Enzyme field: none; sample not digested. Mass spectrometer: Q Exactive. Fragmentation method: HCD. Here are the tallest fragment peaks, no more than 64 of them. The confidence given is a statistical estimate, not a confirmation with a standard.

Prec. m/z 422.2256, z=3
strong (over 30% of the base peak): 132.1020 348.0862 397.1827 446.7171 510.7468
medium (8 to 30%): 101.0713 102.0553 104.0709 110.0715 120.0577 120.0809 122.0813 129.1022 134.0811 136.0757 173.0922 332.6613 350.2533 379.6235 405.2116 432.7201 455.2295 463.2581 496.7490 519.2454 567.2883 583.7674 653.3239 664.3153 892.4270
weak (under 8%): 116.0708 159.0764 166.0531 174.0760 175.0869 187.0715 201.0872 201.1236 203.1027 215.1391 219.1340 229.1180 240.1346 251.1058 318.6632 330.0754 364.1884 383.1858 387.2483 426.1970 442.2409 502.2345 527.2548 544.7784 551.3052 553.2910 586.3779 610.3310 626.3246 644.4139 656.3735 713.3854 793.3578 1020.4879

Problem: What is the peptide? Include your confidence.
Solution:
  GERPSHEVQII 99%

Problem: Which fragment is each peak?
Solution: 101.0713 is immonium Q, 102.0553 is immonium E, 110.0715 is immonium H, 132.1020 is y1+, 159.0764 is a2+, 187.0715 is b2+, 201.1236 is int. EV-CO, 229.1180 is int. EV, 332.6613 is b6++, 397.1827 is b7++, 446.7171 is b8++, 502.2345 is b9-NH3++, 510.7468 is b9++, 527.2548 is b5+, 567.2883 is b10++, 664.3153 is b6+, 793.3578 is b7+, 892.4270 is b8+, 1020.4879 is b9+

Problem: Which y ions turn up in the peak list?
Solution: y1.